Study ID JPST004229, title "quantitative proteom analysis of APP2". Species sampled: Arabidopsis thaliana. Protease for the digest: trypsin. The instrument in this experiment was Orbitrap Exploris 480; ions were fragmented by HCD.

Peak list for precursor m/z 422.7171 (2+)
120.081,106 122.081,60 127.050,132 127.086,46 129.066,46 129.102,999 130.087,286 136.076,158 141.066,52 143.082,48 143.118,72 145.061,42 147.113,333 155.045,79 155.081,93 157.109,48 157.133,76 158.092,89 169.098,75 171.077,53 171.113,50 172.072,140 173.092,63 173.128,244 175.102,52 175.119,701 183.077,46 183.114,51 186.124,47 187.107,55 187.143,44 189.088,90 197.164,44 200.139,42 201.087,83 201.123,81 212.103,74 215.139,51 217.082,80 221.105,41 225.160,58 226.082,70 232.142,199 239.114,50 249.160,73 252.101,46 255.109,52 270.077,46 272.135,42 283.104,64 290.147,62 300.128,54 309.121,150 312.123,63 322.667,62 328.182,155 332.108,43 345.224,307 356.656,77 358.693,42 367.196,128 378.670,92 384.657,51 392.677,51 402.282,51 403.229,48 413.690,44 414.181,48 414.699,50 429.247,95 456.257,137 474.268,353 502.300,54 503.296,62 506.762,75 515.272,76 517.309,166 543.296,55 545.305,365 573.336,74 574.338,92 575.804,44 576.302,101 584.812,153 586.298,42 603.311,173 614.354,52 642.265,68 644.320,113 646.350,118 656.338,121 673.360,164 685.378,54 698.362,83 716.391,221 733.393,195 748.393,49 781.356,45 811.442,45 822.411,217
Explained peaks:
175.12: y1 +R
232.14: y2 +G
345.22: y3 +L
474.27: y4 +E
545.31: y5 +A
673.36: y6 +Q
172.07: b2 +GN
300.13: b3 +Q
157.11: y1-H2O
158.09: y1-NH3
456.26: y4-H2O
656.34: y6-NH3
328.18: y6-H2O 2+
155.05: b2-NH3
283.10: b3-NH3
272.14: a3
Suggested sequence: GNQAELGR - 0.99
Mods: none; Elemental formula: C33H57N13O13; Calculated monoisotopic mass: 843.4199 Da; Mass error: -0.3 ppm; Intensity explained: 28%; Bond coverage: 6 of 7; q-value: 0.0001; Residues whose order the peaks leave open: G1-N2